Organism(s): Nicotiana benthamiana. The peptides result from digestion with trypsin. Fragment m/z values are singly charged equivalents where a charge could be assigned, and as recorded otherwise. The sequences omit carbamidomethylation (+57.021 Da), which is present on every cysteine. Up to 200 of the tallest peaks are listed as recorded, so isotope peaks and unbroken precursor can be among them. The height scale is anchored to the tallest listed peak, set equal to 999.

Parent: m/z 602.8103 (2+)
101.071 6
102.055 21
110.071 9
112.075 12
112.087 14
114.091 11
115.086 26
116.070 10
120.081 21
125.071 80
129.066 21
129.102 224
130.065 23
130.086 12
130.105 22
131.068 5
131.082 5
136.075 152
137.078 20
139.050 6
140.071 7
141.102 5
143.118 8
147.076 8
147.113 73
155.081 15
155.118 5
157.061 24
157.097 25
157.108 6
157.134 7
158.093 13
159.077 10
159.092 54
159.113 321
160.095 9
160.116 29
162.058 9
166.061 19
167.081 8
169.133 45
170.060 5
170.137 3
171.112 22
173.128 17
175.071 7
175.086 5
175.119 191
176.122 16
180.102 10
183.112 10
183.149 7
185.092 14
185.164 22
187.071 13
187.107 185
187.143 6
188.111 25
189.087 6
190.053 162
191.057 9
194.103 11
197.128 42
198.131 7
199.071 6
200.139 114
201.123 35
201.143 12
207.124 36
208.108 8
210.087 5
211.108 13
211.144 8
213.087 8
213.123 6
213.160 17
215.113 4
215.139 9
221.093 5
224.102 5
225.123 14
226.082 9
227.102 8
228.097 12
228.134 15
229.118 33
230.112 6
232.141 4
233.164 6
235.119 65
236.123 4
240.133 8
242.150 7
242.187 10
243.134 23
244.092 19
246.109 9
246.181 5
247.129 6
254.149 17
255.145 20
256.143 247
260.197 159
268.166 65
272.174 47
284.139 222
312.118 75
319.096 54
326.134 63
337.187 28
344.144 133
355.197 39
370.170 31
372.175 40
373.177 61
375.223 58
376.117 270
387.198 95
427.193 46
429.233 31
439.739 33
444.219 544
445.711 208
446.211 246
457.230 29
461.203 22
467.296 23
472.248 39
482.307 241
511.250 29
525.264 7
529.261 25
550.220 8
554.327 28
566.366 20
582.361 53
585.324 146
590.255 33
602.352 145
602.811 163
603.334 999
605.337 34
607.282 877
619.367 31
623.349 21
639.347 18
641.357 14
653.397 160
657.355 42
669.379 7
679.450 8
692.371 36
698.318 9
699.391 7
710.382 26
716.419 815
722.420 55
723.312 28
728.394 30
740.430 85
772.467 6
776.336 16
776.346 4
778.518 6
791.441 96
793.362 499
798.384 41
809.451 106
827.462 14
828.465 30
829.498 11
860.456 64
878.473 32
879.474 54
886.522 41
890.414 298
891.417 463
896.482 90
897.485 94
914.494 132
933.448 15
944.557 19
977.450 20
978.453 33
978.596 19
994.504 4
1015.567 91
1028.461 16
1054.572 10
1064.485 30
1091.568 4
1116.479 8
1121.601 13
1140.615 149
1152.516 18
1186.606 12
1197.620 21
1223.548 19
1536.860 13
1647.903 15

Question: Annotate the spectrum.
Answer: 716.42 (y_6) | 376.12 (b_3) | 482.31 (y_4) | 175.12 (y_1) | 602.81 (precursor(2+)) | 190.05 (b_1) | 1015.57 (y_9) | 312.12 (b_3-64) | 319.10 (b_2) | 272.17 (y_2) | 886.52 (y_8) | 619.37 (y_5) | 723.31 (b_6) | 102.06 (immonium E) | 255.15 (y_2-17) | 176.12 (y_1 isotope) | 933.45 (b_8) | 112.09 (immonium R-17) | 158.09 (y_1-17) | 829.50 (y_7) | 162.06 (a_1) | 110.07 (immonium H) | 191.06 (b_1 isotope) | 699.39 (y_6-17) | 157.11 (y_1-18)

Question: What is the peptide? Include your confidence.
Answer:
1) (ac)-M(ox)EGIPHPIPR: 0.99

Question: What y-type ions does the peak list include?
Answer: y1, y2, y4, y5, y6, y7, y8 and y9.

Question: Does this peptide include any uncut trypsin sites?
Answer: None.

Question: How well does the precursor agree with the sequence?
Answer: -0.8 ppm, based on a calculated m/z of 602.8108.

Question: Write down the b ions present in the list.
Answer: b1, b2, b3, b6 and b8.